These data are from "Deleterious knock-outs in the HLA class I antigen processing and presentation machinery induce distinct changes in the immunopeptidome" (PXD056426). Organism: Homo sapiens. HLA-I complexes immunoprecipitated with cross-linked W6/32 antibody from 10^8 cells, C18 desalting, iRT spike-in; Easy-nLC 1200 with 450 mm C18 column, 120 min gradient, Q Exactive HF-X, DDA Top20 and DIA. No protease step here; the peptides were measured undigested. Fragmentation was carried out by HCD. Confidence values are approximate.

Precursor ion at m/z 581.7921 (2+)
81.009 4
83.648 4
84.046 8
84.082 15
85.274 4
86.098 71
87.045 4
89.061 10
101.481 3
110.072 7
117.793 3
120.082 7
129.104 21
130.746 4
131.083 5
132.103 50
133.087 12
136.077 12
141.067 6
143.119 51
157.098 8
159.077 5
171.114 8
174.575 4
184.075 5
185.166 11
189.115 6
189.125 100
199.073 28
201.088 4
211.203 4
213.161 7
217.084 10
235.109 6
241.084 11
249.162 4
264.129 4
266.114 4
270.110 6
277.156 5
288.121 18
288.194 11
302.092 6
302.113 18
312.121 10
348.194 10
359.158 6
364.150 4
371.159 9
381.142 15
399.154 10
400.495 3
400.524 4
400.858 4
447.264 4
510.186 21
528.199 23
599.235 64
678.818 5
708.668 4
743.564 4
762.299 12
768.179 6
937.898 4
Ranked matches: {"[Gln->pyro-Glu]-QEASEAYLVGL": "99%"}
Share of listed intensity explained: 74%
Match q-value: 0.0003
Residues whose order the peaks leave open: Q1-E2
Peak assignments:
81.009 4 ?
83.648 4 ?
84.046 8 a(1)
84.082 15 ?
85.274 4 ?
86.098 71 imm L/I
87.045 4 ?
89.061 10 ?
101.481 3 ?
110.072 7 ?
117.793 3 ?
120.082 7 ?
129.104 21 internal VG-28
130.746 4 ?
131.083 5 internal AS-28
132.103 50 y(1)
133.087 12 ?
136.077 12 imm Y
141.067 6 internal AS-18
143.119 51 ?
157.098 8 internal VG
159.077 5 internal AS
171.114 8 y(2)-18
174.575 4 ?
184.075 5 ?
185.166 11 internal LV-28
189.115 6 ?
189.125 100 y(2)
199.073 28 internal SE-18
201.088 4 internal EA
211.203 4 ?
213.161 7 internal LV
217.084 10 internal SE
235.109 6 internal AY
241.084 11 b(2)
249.162 4 internal YL-28
264.129 4 ?
266.114 4 ?
270.110 6 internal EAS-18
277.156 5 internal YL
288.121 18 internal EAS
288.194 11 y(3)
302.092 6 ?
302.113 18 ?
312.121 10 b(3)
348.194 10 internal AYL
359.158 6 internal ASEA
364.150 4 internal EAY
371.159 9 a(4)
381.142 15 b(4)-18
399.154 10 b(4)
400.495 3 ?
400.524 4 ?
400.858 4 ?
447.264 4 internal AYLV
510.186 21 b(5)-18
528.199 23 b(5)
599.235 64 b(6)
678.818 5 ?
708.668 4 ?
743.564 4 ?
762.299 12 b(7)
768.179 6 ?
937.898 4 ?